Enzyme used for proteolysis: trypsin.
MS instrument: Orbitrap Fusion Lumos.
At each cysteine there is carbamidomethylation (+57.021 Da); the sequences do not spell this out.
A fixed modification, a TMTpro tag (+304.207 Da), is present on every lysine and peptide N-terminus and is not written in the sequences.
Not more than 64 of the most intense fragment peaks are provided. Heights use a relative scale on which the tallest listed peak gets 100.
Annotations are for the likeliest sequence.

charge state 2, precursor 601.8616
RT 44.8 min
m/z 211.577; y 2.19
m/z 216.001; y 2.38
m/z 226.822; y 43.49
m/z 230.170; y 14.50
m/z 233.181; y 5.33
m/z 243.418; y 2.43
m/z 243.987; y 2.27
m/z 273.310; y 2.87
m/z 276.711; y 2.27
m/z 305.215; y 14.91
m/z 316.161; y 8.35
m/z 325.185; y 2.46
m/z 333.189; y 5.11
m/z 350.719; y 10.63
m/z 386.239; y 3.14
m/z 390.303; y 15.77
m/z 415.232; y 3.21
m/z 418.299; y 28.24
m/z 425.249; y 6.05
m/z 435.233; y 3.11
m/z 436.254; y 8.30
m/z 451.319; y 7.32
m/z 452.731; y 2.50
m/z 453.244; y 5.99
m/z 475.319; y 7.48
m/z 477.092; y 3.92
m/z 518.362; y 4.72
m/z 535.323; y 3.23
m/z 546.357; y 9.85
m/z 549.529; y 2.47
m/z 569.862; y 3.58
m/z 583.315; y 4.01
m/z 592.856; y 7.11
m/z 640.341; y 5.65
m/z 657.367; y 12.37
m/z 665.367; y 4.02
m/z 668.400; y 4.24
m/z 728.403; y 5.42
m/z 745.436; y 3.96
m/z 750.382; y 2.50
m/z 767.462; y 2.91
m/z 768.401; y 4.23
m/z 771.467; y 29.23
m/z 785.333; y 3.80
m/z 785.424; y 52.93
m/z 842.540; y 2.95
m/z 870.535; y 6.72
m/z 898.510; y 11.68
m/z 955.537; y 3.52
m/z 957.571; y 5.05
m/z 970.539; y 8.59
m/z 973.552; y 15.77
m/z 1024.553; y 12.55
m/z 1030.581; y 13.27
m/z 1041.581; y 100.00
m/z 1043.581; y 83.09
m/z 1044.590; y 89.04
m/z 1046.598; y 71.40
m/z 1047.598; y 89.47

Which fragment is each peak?
305.215 = cleaved tag; 316.161 = y(3)-NH3; 325.185 = int. GPAV; 333.189 = y(3); 390.303 = a(1); 415.232 = y(4)-NH3; 418.299 = b(1); 475.319 = b(2); 518.362 = a(3); 546.357 = b(3); 583.315 = y(6)-NH3; 592.856 = parent-H2O++; 640.341 = y(7)-NH3; 657.367 = y(7); 728.403 = y(8); 768.401 = y(9)-NH3; 771.467 = b(6); 785.424 = y(9); 842.540 = a(7); 870.535 = b(7); 957.571 = b(8)

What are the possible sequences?
IGAGPAVSAR
Estimated probability: 0.99

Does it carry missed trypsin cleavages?
Zero missed sites.

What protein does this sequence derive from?
Uncharacterized protein (Bd0895, Q6MPG0), residues 566 to 575.